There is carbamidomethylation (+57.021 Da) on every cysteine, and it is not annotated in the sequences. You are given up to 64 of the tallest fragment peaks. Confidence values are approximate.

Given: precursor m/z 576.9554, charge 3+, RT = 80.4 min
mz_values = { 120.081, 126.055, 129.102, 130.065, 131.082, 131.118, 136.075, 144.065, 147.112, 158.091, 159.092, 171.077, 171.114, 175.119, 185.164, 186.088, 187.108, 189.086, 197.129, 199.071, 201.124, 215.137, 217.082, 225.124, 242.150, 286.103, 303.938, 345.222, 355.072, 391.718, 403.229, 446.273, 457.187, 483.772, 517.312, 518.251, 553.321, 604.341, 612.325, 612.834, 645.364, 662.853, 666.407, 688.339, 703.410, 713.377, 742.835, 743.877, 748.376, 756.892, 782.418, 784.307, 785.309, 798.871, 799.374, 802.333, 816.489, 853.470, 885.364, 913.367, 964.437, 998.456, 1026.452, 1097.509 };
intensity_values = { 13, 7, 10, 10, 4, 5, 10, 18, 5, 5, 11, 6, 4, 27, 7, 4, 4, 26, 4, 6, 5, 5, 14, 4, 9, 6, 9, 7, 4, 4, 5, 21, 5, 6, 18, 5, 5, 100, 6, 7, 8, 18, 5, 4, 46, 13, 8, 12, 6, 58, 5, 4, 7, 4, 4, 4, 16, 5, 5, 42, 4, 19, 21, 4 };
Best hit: no peptide assigned
Precursor neutral mass: 1727.844 Da

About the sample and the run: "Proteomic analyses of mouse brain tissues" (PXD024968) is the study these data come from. The biological source of the sample is Mus musculus. Cleaved with trypsin. Fragmentation: HCD; instrument: Q Exactive HF.